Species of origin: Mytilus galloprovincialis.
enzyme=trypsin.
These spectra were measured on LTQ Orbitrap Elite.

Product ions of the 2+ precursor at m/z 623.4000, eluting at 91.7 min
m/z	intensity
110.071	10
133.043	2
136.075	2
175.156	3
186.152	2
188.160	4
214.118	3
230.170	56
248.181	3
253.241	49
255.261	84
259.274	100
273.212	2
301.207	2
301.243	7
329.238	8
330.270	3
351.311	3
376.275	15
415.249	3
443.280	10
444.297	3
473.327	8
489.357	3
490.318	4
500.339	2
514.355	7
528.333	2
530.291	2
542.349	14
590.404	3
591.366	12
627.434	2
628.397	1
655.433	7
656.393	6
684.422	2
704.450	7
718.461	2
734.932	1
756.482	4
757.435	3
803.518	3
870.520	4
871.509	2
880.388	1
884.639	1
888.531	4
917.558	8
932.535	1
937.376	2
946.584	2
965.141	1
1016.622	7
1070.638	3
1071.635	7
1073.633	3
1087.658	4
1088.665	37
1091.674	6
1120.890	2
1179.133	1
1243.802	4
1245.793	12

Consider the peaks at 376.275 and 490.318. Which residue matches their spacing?
Taking the difference yields 114.043, in agreement with asparagine (N), residue mass 114.043.

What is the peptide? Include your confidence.
1. [TMT6plex]-VNVITNK[TMT6plex]	99%

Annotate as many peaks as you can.
230.17 [intact tag], 301.24 [a1], 329.24 [b1], 376.28 [y1], 443.28 [b2], 490.32 [y2], 514.36 [a3], 542.35 [b3], 591.37 [y3], 627.43 [a4], 655.43 [b4], 704.45 [y4], 756.48 [b5], 803.52 [y5], 870.52 [b6], 917.56 [y6], 1245.79 [p]

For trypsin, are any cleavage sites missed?
None present.